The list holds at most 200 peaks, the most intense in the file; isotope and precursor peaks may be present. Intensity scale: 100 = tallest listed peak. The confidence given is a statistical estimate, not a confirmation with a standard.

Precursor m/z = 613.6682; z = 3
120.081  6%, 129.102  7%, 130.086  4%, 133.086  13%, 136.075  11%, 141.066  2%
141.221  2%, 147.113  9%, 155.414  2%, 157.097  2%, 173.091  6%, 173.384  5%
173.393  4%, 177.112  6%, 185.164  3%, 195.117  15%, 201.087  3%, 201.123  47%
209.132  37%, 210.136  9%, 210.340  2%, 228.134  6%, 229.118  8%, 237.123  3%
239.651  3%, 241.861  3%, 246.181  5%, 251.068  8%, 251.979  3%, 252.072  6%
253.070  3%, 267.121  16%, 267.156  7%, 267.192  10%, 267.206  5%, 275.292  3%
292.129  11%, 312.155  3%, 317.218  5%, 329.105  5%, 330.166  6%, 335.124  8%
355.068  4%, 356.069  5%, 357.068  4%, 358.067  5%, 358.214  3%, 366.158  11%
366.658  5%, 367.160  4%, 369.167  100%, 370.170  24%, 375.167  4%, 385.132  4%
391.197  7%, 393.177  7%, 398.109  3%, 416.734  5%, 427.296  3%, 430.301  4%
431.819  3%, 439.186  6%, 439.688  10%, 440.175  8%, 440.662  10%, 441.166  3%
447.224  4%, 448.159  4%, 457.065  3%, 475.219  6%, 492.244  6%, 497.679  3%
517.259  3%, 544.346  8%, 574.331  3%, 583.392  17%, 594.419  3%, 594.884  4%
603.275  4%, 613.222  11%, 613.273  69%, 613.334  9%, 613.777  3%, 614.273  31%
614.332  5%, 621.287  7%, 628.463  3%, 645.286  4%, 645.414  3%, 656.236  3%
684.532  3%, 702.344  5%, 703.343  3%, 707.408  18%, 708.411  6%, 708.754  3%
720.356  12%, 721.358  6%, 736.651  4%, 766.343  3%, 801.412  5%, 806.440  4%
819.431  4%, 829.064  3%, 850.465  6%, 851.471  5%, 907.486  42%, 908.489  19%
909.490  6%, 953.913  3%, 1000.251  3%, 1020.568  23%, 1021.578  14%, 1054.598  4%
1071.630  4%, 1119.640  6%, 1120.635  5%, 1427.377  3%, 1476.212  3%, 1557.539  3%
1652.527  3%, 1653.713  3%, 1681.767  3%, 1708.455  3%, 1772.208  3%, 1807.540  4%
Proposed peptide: DLTYQVVLGE(+14.02)YNLAVK
P(correct): 90%
Alternative assignments: none close
PTMs: methylation on E10
Elemental formula: C85H135N19O26
Theoretical neutral mass: 1837.9826 Da
Backbone bonds with an ion: 13 of 15
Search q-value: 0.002
Explained peaks: 201.123 [a2], 907.486 [y8], 1020.568 [y9], 908.489 [y8 M+1], 707.408 [y6], 1021.578 [y9 M+1], 720.356 [b6], 136.075 [immonium Y], 147.113 [y1], 229.118 [b2], 544.346 [y5], 391.197 [YQV internal], 129.102 [y1-H2O], 393.177 [TYQ internal], 621.287 [b5], 1119.640 [y10], 330.166 [b3], 721.358 [b6 M+1], 492.244 [TYQV internal], 850.465 [y7], 708.411 [y6 M+1], 475.219 [b4-H2O], 909.490 [y8 M+2], 246.181 [y2], 702.344 [b6-H2O], 801.412 [b7-H2O], 1120.635 [y10 M+1], 851.471 [y7 M+1], 416.734 [y7-H2O++], 317.218 [y3], 603.275 [b5-H2O], 819.431 [b7], 430.301 [y4], 375.167 [TYQ-H2O internal], 130.086 [y1-NH3], 312.155 [b3-H2O], 703.343 [b6-H2O M+1]

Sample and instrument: Sample details: organism: human gut microbiota; material: fecal microbes (stool). Protease used: trypsin. MS instrument: Orbitrap Fusion | fragmentation: HCD.